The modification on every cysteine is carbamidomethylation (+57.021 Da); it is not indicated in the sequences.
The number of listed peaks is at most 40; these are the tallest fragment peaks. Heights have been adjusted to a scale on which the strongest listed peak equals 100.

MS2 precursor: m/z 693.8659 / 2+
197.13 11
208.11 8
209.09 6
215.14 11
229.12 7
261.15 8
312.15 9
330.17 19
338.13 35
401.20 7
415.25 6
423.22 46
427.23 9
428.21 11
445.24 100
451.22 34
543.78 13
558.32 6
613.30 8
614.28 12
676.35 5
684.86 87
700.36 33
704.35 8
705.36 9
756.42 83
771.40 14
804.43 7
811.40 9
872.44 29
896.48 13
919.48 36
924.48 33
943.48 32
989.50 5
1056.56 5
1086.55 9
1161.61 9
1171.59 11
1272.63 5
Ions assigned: y2 +NK (261.15), y4 +PS (445.24), y5 +I (558.32), y7 +PT (756.42), y8 +Y (919.48), y10 +EI (1161.61), y4-H2O (427.23), y4-NH3 (428.21), b2-H2O (208.11), b2-NH3 (209.09), b3-NH3 (338.13), b4-NH3 (451.22), b5-H2O (613.30), b5-NH3 (614.28), b7-H2O (811.40), b8-H2O (924.48), precursor-H2O++ (684.86), internal TI-H2O (197.13), internal TI (215.14)
Rank 1: QPEIYPTIPSNK
Reliability: 0.99
Mods: none
Molecular formula: C63H99N15O20
Matched intensity: 64%
Backbone bonds with an ion: 6 of 11
Protein match: Translocation protein SEC62 (SEC62, P21825)
Protein positions: 68-79
Protein's organism: Saccharomyces cerevisiae
Precursor neutral mass: 1385.717 Da
Order not shown by the fragments: Q1-P2, E3-I4, P6-T7, P9-S10, N11-K12

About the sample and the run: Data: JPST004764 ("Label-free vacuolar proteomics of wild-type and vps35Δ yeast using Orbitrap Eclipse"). The sample was taken from Saccharomyces cerevisiae. Experimental condition: strain: BY4741; material: isolated vacuoles; genotype: vps35 deletion; time: stationary phase. The protease used was trypsin. Fragmentation: HCD; instrument: Orbitrap Eclipse.